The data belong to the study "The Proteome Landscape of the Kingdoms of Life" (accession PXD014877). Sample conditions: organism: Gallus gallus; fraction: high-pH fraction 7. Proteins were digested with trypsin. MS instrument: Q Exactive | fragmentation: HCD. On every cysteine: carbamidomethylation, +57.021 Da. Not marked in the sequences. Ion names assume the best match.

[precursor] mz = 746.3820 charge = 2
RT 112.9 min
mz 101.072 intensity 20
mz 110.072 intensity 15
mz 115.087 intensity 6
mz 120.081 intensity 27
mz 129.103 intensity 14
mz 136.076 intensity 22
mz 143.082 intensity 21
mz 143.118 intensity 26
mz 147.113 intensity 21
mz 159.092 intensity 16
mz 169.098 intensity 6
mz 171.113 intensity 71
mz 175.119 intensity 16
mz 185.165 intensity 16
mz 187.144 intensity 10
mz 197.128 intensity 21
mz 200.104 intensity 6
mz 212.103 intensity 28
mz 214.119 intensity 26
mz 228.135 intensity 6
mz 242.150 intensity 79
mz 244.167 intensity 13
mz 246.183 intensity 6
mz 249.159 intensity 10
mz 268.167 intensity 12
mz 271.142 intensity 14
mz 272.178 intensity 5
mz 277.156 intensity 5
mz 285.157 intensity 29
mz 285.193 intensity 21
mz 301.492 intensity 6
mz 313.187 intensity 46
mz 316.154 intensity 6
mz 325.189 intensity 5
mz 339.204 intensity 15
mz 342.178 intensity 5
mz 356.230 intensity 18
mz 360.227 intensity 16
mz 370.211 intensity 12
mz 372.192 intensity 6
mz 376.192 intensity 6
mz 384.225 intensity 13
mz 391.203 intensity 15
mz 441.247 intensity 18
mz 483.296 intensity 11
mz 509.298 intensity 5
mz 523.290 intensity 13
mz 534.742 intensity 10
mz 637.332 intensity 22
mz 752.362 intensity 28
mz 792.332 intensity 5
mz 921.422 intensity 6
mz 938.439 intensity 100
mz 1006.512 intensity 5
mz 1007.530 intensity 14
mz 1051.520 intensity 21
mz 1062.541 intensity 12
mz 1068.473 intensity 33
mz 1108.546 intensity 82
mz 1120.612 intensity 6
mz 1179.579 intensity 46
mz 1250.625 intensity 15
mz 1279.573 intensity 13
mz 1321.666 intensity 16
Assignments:
115.087: int AA-CO
129.103: y1-H2O
136.076: Y immonium
143.082: int AA
143.118: a2
147.113: y1
159.092: W immonium
171.113: b2
200.104: int AAG
214.119: int NV
242.150: b3
246.183: y2
271.142: int AAAG
285.157: int AAAA
285.193: a4
313.187: b4
356.230: a5
360.227: y3
384.225: b5
441.247: b6
523.290: y4
637.332: y5
752.362: y6
921.422: y7-NH3
938.439: y7
1051.520: y8
1108.546: y9
1179.579: y10
1250.625: y11
1321.666: y12
Assignment: VAAAAGIWDNYNVK (99%)
Chemical formula: C68H102N18O20 | Theoretical neutral mass: 1490.7518 Da | Precursor mass error: -1.6 ppm | Matched intensity: 68% | Measured neutral mass: 1490.749 Da